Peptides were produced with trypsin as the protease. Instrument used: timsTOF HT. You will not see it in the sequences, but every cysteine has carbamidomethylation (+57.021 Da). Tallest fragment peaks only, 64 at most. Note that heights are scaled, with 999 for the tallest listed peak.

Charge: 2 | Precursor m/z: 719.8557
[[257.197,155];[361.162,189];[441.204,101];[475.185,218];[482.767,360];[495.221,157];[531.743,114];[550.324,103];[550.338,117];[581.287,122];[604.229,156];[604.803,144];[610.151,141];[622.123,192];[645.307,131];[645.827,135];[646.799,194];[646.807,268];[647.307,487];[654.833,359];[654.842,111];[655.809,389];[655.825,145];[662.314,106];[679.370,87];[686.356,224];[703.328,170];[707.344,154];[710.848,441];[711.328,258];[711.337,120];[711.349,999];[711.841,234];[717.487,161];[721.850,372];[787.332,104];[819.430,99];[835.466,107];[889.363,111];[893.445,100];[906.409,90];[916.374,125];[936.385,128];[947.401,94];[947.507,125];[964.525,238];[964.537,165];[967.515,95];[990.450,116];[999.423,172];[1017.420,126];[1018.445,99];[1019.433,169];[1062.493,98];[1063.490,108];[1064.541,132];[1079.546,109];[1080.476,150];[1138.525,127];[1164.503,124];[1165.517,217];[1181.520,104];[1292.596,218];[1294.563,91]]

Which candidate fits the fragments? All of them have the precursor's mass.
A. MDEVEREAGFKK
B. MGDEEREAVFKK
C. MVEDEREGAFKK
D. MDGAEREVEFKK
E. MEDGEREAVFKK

Answer: C (MVEDEREGAFKK).

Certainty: 99%
Ion assignments:
y2-H2O	257.197
b4	475.185
y8^2	482.767
y5	550.338
b5	604.229
y10^2	604.803
y11-NH3^2	645.827
b11^2	646.799
y6	679.370
parent-H2O^2	710.848
parent-NH3^2	711.337
y7	835.466
b7	889.363
y8-NH3	947.507
y8	964.525
b9-H2O	999.423
b9	1017.420
y9	1079.546
b10	1164.503
b11	1292.596